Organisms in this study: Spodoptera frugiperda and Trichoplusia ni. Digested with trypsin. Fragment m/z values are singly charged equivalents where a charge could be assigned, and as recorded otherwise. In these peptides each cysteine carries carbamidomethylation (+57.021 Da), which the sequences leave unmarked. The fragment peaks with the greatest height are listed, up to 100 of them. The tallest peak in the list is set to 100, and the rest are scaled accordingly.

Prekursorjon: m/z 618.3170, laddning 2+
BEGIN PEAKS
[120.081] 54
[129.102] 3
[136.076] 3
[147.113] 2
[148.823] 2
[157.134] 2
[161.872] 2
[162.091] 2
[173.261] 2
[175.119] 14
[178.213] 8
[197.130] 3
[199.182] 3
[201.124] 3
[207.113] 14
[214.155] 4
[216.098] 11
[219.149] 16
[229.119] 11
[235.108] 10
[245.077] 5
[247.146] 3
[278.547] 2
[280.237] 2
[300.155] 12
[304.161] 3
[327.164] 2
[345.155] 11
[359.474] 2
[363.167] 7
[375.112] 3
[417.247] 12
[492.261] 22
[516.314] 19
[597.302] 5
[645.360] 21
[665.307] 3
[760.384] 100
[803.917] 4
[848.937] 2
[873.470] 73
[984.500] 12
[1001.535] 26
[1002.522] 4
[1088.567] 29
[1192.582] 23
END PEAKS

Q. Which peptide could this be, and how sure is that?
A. FSQIDEVIER
Probability: 0.99

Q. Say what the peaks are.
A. 175.119 (y1); 304.161 (y2); 417.247 (y3); 516.314 (y4); 645.360 (y5); 760.384 (y6); 873.470 (y7); 1001.535 (y8); 1088.567 (y9); 235.108 (b2); 363.167 (b3); 984.500 (y8-NH3); 492.261 (y8-H2O²⁺); 345.155 (b3-H2O); 207.113 (a2); 201.124 (int(ID-CO)); 216.098 (int(SQ)); 229.119 (int(ID)); 245.077 (int(DE)); 120.081 (imm F)

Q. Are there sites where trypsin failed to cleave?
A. Count: 0.

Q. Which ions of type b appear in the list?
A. b2 and b3.

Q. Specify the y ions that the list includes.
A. y1, y2, y3, y4, y5, y6, y7, y8 and y9.